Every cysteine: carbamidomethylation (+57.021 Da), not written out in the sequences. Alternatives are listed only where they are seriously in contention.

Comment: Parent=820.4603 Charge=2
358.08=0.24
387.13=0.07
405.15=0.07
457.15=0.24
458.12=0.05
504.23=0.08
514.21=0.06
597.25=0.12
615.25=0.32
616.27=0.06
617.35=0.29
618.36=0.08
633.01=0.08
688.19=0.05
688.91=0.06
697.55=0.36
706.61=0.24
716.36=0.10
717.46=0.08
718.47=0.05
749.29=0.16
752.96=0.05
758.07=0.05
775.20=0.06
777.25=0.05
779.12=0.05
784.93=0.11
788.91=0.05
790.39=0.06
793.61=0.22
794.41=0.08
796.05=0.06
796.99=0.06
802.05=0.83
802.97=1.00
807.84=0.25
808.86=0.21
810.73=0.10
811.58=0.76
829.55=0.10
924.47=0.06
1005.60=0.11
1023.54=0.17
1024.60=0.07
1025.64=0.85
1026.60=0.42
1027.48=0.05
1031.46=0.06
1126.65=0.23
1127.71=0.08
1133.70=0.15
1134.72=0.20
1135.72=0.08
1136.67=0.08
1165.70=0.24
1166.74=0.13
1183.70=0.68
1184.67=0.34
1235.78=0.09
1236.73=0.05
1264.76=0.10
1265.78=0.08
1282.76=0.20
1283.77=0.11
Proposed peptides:
1) DIEVGTPVLVLVEEK (high)
Modifications: none | Molecular formula: C74H126N16O25 | Theoretical neutral mass: 1638.9080 Da | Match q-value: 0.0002 | Species: Chlamydomonas reinhardtii
Marked peaks: b_3 (358.08) | y_3-H2O (387.13) | y_3 (405.15) | b_4 (457.15) | b_4 13C (458.12) | y_4 (504.23) | b_5 (514.21) | b_6-H2O (597.25) | b_6 (615.25) | b_6 13C (616.27) | y_5 (617.35) | y_5 13C (618.36) | y_12-H2O++ (633.01) | y_13-H2O++ (697.55) | y_13++ (706.61) | y_6 (716.36) | parent-H2O++ (811.58) | y_7 (829.55) | b_9 (924.47) | b_10-H2O (1005.60) | b_10 (1023.54) | b_10 13C (1024.60) | y_9 (1025.64) | y_9 13C (1026.60) | y_10 (1126.65) | y_10 13C (1127.71) | b_11 (1136.67) | y_11-H2O (1165.70) | y_11-H2O 13C (1166.74) | y_11 (1183.70) | y_11 13C (1184.67) | b_12 (1235.78) | b_12 13C (1236.73) | y_12-H2O (1264.76) | y_12 (1282.76) | y_12 13C (1283.77)

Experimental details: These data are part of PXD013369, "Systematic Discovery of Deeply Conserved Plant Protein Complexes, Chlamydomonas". Taxonomy: Chlamydomonas reinhardtii. Recorded for this sample: run type: fraction series; strain: UTEX 2337 (cell wall-less); material: whole cells; extract: nuclear extract (CelLytic PN kit); method: size exclusion fractionation (BioSep-SEC-s4000), Orbitrap Fusion; fraction: 14. Digestion protease: trypsin. Fragment m/z values are accurate only to about 0.5.